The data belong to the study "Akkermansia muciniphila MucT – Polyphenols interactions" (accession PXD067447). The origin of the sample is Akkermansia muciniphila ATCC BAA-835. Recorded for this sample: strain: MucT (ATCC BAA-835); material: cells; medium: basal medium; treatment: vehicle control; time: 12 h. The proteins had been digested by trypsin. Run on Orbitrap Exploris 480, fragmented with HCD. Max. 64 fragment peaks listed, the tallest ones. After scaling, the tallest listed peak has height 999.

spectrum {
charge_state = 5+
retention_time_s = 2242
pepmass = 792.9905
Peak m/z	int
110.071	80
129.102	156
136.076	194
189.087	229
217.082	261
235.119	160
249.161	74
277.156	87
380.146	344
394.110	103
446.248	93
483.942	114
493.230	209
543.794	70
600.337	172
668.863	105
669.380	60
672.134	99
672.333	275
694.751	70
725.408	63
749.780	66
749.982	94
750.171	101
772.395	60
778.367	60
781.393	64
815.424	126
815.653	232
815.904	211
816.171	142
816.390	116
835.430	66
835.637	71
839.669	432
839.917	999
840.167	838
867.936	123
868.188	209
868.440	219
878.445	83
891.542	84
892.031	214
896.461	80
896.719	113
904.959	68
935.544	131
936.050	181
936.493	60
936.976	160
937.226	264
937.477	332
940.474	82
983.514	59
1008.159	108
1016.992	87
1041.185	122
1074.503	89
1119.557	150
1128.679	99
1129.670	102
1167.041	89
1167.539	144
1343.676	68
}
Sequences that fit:
1. SEYILPHVDGYLKLGQDYDCSDIHLAVNSRPTWR: high
Mods: none; Elemental formula: C177H266N48O54S; Theoretical neutral mass: 3959.9265 Da; Precursor error: -2.6 ppm; Protein's organism: Akkermansia muciniphila
Fragment assignments:
- y9²⁺, 543.79
- y10²⁺, 600.34
- y11²⁺, 668.86
- y11³⁺, 446.25
- y12²⁺, 725.41
- y12³⁺, 483.94
- y17²⁺, 1016.99
- y18²⁺, 1074.50
- y20²⁺, 1167.04
- y20³⁺, 778.37
- y23³⁺, 896.46
- y26³⁺, 1008.16
- y27³⁺, 1041.19
- y32⁵⁺, 749.78
- b2, 217.08
- b3, 380.15
- b4, 493.23
- a2, 189.09
- imm. H, 110.07
- imm. Y, 136.08
- y32⁵⁺ isotope, 749.98
- y20²⁺ isotope, 1167.54